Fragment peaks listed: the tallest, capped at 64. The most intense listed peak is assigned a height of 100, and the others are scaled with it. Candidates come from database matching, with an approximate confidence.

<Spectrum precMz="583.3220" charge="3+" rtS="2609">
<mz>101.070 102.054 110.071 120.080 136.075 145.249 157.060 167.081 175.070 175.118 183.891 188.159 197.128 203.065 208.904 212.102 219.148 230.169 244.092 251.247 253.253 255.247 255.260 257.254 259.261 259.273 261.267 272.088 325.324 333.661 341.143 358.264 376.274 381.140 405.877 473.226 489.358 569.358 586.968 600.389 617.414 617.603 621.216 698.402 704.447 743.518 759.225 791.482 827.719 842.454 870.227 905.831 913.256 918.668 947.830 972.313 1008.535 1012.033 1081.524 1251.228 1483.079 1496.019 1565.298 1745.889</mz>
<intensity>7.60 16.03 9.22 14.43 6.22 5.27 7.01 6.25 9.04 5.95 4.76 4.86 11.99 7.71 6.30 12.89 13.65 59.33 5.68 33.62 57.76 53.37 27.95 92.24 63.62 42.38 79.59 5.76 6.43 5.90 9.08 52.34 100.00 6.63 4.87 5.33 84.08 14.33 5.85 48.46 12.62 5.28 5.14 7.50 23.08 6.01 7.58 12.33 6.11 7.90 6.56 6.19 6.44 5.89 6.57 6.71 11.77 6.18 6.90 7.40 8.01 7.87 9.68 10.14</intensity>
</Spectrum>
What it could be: {"K[TMT6plex]PNEGSDSSQLK[TMT6plex]": "65%", "[TMT6plex]-KPNEGSDSSQLK[TMT6plex]": "20%"}
Peak assignments for the leading candidate: [(101.070, "immonium Q"), (102.054, "immonium E"), (230.169, "cleaved tag"), (341.143, "int PNE"), (358.264, "y1-H2O"), (376.274, "y1"), (489.358, "y2"), (569.358, "b3"), (600.389, "y3-NH3"), (617.414, "y3"), (698.402, "b4"), (704.447, "y4"), (791.482, "y5"), (842.454, "b6")]

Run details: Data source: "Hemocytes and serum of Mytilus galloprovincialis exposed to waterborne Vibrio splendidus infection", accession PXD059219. Species sampled: Mytilus galloprovincialis. Sample conditions: run type: fraction series; material: hemocytes; tmt mix: 5 control and 5 Vibrio splendidus infected pools; fraction: high pH fraction 3. Digestion: trypsin. What were the spectra measured on? LTQ Orbitrap Elite.